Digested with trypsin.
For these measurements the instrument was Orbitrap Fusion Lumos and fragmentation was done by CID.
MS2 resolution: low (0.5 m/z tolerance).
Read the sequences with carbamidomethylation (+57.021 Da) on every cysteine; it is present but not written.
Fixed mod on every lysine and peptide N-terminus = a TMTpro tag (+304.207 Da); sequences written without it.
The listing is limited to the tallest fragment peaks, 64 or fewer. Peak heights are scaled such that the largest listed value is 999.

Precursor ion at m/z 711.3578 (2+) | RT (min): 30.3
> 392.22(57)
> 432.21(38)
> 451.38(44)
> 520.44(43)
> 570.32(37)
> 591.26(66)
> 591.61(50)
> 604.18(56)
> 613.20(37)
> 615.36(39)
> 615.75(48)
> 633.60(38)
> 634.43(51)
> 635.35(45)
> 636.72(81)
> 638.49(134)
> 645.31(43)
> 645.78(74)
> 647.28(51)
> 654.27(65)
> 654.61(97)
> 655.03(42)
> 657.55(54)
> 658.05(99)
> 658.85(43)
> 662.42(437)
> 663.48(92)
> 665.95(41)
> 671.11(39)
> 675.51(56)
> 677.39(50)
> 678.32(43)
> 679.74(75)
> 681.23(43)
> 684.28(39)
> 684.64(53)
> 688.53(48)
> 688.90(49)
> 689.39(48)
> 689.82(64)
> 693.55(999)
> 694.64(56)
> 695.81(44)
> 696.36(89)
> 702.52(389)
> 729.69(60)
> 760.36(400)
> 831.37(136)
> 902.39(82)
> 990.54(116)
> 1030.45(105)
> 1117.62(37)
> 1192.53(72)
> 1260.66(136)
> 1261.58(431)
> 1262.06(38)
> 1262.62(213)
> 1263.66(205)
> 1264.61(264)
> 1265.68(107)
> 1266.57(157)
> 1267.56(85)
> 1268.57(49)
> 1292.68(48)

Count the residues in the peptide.
11 amino acid residues.

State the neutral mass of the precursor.
Result 1420.701 Da; calc: (m/z − 1.00728) × 2.

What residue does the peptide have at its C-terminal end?
Arginine, R.

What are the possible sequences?
SQAAPGSSPCR
Match probability: 0.99
Other contenders: none in contention

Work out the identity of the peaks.
b(1) at 392.22, y(3) at 432.21, b(2) at 520.44, b(3) at 591.26, a(4) at 634.43, b(4) at 662.42, b(4) iso1 at 663.48, parent-H2O^2 at 702.52, y(7) at 760.36, y(8) at 831.37, y(9) at 902.39, b(8) at 990.54, y(10) at 1030.45